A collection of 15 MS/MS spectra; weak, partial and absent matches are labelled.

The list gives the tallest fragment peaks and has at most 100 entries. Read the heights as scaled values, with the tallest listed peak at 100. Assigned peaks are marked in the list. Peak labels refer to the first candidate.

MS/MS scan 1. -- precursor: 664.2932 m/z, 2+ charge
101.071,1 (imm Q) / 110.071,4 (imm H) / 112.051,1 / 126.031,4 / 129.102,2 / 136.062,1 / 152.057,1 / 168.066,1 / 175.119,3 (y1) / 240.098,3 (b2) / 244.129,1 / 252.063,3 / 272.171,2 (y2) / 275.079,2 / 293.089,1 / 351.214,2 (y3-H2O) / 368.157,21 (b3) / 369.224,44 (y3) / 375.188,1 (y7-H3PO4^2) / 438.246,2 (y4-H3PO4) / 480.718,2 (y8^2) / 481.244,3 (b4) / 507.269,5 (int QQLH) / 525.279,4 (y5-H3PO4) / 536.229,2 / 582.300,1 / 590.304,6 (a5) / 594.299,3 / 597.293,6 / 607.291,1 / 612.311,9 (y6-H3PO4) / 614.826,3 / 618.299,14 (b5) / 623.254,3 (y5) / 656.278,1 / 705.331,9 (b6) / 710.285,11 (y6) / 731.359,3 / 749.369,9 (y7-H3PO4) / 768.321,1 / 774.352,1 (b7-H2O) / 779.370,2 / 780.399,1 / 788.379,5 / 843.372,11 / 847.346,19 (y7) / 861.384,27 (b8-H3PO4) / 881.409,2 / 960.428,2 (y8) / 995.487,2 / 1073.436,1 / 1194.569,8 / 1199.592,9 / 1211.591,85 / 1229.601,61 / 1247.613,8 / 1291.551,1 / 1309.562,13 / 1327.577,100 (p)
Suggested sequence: (pyro)-QQQLHSSS(ph)PPR - very high

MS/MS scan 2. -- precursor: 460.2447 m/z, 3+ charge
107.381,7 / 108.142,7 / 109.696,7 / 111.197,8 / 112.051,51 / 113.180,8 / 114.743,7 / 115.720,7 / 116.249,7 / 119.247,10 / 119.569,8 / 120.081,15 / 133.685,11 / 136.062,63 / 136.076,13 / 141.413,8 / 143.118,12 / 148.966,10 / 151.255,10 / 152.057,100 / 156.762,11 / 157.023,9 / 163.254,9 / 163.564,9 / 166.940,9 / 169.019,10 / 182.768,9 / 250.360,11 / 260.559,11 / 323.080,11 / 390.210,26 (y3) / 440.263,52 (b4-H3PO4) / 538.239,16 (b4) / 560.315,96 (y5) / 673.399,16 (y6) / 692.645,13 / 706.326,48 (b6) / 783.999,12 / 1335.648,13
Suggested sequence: RTS(ph)LPALGIQSR - moderate; or RT(ph)SLPALGIQSR - very low
Positional isomers that this scan does not fully resolve.

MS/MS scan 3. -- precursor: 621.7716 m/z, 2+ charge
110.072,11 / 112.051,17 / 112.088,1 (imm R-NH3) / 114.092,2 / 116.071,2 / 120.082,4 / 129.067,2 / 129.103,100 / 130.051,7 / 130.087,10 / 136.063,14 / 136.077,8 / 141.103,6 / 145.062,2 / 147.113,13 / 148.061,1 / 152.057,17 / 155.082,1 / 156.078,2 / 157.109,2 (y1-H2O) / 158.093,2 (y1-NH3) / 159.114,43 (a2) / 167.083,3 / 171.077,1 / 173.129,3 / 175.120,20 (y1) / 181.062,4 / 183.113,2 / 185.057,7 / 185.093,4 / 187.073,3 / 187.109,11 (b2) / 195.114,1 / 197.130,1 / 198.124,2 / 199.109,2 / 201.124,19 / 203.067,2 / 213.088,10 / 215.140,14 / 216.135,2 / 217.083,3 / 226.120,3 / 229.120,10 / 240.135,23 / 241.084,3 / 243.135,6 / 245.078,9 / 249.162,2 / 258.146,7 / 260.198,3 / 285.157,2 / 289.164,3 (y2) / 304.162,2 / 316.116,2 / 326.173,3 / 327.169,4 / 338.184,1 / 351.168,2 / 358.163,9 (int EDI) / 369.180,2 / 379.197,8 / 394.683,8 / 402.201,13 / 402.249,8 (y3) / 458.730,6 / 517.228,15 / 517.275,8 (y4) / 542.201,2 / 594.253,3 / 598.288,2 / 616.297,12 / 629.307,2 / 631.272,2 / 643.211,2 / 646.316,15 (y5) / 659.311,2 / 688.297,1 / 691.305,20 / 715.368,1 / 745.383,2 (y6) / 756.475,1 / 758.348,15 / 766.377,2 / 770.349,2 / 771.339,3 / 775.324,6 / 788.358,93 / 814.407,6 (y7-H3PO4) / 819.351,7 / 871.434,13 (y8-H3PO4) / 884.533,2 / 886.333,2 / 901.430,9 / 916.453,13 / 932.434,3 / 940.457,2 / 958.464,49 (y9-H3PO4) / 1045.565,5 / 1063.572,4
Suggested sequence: SVSGS(ph)VEDINR - very high

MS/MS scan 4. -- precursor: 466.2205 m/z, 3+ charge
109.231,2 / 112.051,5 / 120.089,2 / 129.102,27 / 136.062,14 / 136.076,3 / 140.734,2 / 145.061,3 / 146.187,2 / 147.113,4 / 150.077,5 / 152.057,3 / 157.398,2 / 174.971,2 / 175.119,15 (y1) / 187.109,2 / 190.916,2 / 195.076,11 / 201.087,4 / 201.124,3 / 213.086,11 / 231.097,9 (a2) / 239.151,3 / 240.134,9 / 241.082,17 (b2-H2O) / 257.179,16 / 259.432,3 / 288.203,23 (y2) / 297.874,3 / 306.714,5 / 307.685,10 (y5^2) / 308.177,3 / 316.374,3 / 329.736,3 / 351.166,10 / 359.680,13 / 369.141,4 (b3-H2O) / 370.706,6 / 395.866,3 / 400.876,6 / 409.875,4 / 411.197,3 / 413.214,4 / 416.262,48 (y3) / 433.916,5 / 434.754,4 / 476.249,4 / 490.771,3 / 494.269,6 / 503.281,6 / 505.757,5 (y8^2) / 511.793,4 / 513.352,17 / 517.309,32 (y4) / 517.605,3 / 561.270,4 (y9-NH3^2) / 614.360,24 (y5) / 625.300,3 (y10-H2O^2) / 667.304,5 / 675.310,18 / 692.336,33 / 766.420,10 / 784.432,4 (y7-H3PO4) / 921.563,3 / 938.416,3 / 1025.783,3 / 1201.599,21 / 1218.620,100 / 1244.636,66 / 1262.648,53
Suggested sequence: EEQKTS(ph)PTQLR - high; or EEQKT(ph)SPTQLR - very low
Positional isomers that this scan does not fully resolve.

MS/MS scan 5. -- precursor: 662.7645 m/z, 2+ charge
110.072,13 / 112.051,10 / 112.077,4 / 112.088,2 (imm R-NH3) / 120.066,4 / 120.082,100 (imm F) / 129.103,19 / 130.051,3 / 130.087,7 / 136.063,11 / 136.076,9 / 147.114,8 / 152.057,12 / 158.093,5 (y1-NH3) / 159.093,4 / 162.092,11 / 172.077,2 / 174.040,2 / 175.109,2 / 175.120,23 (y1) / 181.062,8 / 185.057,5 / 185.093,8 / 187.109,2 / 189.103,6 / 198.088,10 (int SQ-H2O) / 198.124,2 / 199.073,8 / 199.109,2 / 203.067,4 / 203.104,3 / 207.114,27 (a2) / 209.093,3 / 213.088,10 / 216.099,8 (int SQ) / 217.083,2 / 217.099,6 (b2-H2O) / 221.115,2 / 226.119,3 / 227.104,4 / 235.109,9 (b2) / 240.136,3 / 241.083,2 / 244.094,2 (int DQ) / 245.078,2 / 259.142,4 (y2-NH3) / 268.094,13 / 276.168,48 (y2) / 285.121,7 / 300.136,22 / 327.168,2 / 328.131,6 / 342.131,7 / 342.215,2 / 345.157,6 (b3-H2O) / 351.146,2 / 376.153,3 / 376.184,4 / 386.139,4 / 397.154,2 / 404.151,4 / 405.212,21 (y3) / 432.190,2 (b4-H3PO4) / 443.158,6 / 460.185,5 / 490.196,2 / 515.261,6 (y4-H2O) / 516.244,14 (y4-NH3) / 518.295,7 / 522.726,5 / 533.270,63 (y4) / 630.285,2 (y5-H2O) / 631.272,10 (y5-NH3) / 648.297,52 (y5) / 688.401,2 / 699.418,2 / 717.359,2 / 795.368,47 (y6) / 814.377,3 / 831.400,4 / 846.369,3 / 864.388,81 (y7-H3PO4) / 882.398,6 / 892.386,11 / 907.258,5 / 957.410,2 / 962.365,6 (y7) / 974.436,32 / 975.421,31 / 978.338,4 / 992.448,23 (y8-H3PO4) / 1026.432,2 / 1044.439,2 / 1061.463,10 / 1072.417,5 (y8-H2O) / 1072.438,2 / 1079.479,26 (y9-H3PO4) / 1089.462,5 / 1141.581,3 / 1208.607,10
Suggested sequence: FSQS(ph)FDQETR - very high

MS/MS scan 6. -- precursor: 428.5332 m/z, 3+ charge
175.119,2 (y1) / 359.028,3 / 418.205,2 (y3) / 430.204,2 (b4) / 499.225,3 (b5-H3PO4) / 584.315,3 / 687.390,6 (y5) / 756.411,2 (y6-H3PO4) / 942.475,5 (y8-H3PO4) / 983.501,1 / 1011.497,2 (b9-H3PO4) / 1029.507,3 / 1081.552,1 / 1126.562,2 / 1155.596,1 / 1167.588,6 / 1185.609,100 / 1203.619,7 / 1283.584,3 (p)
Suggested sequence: SRADS(ph)LRNER - high

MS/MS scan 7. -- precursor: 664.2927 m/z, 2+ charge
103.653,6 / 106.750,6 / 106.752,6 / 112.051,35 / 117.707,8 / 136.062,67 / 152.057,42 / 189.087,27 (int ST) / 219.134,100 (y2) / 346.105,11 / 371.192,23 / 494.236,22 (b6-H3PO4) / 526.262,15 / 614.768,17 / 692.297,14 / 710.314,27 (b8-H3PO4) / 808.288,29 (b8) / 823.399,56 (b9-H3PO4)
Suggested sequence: AAS(ph)PNASEISTSL - high

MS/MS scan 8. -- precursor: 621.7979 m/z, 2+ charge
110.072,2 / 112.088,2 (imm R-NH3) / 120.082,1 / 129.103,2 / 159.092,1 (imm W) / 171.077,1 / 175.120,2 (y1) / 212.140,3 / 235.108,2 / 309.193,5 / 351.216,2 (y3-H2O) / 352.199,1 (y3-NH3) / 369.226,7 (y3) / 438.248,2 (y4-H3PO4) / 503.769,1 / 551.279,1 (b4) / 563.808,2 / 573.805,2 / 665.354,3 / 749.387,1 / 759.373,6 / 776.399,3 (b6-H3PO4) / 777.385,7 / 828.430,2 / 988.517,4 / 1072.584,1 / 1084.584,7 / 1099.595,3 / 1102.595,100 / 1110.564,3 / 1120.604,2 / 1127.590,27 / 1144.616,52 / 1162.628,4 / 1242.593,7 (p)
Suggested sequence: (pyro)-QPWRRS(ph)PPR - high

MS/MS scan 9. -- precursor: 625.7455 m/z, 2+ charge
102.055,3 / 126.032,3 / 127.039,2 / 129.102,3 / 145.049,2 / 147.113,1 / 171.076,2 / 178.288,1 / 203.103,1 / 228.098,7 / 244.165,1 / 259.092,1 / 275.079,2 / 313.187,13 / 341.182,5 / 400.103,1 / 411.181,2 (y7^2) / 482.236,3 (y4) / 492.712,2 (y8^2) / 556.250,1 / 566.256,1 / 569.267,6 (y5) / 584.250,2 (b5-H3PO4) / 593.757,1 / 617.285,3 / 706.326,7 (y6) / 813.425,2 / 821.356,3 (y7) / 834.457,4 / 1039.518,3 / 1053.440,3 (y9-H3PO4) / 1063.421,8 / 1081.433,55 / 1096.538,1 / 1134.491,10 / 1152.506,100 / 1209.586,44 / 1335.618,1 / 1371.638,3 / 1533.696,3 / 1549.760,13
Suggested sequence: VS(ph)YDHSGSYR - high

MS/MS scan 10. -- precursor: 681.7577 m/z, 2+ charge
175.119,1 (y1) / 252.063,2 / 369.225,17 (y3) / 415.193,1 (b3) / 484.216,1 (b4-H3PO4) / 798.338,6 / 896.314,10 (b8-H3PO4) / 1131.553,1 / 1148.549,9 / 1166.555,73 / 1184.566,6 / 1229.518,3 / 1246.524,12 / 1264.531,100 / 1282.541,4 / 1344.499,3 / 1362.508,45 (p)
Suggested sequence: REES(ph)SSAS(ph)PPR - low; or REESS(ph)SAS(ph)PPR - very low; or REES(ph)S(ph)SASPPR - very low; or REESSS(ph)AS(ph)PPR - very low
Positional isomers that this scan does not fully resolve.

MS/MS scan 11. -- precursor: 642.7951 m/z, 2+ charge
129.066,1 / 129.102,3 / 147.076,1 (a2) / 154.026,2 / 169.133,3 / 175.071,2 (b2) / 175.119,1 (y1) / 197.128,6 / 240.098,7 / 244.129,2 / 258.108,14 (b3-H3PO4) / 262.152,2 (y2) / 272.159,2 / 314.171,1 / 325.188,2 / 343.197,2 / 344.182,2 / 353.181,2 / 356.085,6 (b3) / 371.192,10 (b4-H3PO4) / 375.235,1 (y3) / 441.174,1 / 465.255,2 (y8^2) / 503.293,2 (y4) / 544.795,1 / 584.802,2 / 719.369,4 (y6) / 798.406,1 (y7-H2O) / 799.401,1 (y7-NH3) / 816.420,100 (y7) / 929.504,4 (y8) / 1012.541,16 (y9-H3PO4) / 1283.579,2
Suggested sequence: SST(ph)LPSEQLSR - high

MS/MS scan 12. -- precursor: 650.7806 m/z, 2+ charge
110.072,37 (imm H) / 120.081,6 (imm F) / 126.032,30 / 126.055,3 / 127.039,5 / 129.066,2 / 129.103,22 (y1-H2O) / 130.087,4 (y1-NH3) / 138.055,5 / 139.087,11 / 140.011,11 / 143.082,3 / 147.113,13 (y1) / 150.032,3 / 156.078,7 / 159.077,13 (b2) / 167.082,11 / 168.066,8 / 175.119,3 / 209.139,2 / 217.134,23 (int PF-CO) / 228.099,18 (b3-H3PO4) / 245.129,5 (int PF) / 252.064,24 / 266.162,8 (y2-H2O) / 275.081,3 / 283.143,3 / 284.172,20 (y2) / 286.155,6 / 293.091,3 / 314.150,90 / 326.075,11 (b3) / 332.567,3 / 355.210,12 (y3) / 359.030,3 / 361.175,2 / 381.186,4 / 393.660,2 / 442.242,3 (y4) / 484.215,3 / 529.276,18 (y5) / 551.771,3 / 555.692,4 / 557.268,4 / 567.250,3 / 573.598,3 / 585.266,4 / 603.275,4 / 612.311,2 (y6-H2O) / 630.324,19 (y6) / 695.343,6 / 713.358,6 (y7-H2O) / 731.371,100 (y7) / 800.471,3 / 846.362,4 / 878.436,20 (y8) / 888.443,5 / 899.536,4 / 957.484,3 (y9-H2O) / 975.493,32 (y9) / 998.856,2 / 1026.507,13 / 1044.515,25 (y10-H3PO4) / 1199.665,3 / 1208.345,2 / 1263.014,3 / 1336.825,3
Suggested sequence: TGS(ph)PFTTSSAHK - very high

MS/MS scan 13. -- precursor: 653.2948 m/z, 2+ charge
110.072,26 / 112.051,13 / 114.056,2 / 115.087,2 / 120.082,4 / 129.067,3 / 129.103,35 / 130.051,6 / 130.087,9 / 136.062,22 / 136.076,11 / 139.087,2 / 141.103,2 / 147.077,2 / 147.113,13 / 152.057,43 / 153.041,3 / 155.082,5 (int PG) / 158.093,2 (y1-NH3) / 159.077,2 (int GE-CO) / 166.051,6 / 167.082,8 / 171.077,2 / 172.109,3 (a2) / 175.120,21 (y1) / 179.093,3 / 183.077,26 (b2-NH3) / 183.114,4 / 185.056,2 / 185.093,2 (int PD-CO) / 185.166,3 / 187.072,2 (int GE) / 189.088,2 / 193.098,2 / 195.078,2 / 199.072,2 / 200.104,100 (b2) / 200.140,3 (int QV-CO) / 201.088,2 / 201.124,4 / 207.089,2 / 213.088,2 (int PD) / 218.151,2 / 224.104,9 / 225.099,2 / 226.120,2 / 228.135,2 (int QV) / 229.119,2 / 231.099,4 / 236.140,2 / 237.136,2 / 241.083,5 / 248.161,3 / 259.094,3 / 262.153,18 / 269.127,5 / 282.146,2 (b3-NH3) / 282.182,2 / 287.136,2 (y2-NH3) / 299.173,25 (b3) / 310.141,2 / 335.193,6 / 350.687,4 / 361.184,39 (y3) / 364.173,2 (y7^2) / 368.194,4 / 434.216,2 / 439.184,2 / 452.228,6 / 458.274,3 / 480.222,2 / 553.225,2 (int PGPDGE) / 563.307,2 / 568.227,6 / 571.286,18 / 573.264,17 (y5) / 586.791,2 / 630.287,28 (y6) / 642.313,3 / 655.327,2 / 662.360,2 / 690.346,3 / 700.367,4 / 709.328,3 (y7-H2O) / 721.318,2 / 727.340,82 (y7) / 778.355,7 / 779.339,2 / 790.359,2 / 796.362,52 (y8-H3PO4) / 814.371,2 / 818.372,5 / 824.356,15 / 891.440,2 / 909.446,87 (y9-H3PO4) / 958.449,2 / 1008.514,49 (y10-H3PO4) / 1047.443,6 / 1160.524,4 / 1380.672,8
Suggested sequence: AQVIS(ph)PGPDGER - very high

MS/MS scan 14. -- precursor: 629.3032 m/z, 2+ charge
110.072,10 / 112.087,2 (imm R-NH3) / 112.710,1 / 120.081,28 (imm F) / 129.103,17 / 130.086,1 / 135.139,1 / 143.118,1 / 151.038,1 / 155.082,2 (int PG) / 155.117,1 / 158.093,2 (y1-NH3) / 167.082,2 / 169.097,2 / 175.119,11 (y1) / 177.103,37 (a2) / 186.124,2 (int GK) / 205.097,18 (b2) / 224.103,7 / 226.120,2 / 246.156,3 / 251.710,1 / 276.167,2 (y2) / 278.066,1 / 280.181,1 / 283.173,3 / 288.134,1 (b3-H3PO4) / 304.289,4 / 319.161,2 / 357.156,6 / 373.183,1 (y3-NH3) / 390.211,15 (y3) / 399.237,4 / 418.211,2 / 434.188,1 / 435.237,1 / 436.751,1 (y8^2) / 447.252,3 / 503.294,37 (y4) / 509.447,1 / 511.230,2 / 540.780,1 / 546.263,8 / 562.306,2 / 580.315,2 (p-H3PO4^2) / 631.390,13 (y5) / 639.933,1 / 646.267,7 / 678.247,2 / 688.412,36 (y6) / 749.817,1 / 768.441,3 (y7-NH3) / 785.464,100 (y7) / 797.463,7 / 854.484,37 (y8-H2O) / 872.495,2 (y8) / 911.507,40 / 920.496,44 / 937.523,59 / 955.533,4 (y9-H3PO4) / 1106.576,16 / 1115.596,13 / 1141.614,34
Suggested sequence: GFT(ph)SPGKLNTR - moderate; or GFTS(ph)PGKLNTR - very low
Positional isomers that this scan does not fully resolve.

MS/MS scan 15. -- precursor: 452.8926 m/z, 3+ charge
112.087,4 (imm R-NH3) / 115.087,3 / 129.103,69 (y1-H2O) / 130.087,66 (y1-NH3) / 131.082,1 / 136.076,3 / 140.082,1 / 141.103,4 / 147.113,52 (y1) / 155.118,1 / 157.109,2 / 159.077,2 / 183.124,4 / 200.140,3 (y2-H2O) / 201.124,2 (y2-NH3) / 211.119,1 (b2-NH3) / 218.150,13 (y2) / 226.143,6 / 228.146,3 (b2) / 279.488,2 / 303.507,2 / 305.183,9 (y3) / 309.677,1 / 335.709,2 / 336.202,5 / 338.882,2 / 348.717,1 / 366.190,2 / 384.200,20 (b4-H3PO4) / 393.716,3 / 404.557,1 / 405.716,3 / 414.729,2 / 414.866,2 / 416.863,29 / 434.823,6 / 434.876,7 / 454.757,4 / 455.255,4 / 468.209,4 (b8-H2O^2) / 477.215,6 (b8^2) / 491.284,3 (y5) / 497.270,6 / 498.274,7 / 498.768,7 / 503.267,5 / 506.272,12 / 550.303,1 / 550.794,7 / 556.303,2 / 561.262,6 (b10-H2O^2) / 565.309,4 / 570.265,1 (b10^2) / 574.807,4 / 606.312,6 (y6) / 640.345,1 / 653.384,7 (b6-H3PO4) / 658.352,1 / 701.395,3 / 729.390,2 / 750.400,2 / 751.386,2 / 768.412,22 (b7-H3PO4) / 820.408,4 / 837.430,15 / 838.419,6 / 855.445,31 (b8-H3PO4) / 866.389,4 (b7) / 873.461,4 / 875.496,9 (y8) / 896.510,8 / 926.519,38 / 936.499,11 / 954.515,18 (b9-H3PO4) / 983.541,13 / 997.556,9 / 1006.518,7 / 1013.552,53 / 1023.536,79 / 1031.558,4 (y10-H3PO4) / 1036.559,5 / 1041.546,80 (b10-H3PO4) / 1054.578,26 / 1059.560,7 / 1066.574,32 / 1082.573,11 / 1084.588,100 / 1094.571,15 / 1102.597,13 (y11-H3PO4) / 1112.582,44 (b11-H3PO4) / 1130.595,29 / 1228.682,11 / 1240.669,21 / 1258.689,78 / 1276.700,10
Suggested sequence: RAS(ph)SLRDSVSAK - low; or RASS(ph)LRDSVSAK - low
Positional isomers that this scan does not fully resolve.

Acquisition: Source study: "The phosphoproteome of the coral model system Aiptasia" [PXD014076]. This sample is of Exaiptasia diaphana origin. Protease used: trypsin. These are deconvoluted peaks, so an ion of higher charge, the precursor included, can appear at its 1+ m/z.